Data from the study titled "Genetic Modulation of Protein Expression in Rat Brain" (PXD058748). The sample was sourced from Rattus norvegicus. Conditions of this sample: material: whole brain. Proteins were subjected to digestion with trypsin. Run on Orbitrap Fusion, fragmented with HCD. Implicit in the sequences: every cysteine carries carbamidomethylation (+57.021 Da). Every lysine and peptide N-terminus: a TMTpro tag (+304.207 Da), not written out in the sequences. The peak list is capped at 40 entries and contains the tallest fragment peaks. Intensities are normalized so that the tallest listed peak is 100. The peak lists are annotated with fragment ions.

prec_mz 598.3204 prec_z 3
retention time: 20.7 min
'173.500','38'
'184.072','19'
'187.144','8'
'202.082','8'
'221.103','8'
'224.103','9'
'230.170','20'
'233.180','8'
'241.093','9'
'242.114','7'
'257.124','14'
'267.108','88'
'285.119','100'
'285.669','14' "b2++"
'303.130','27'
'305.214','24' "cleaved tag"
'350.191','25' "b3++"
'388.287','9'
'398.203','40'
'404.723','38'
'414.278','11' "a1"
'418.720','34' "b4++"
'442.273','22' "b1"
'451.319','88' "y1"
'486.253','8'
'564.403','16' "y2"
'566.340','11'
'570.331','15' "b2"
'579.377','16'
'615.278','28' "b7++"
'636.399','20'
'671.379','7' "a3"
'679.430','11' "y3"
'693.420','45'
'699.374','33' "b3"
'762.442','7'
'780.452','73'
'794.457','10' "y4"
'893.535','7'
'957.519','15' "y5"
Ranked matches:
#1 HQEHYDDIK (99%)
Formula: C67[13C]14H123N17[15N]4O24; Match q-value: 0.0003; Protein's organism: Rattus norvegicus; Neutral mass: 1791.939 Da; Residues the ladder does not order: none